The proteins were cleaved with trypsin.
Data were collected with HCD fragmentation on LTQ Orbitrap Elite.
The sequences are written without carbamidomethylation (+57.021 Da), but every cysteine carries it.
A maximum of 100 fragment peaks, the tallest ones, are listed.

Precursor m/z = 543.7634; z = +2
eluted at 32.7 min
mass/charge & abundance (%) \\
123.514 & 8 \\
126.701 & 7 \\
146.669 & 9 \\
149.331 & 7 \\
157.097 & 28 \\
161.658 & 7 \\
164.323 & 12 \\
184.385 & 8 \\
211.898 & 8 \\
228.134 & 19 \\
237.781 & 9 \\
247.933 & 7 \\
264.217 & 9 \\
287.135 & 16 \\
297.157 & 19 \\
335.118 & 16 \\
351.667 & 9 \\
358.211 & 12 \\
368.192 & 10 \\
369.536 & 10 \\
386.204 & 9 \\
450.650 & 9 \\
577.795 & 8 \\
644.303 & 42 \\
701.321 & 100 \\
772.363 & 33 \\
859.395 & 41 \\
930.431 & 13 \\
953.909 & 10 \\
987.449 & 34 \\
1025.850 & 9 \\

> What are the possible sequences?
1. VGASAGPEENR (99%)

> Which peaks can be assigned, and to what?
y5 at 644.30; y6 +G at 701.32; y7 +A at 772.36; y8 +S at 859.40; y9 +A at 930.43; y10 +G at 987.45; b2 +VG at 157.10; b3 +A at 228.13; b5 +SA at 386.20; b4-H2O at 297.16; b5-H2O at 368.19; a5 at 358.21; internal GASA at 287.14

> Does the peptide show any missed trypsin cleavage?
None.

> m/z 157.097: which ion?
At m/z 157.097 the ion is b2, which denotes the first 2 residues (VG), charge 1+.

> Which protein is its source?
Acetyl-CoA hydrolase (ACH1, P32316), residues 73 to 83.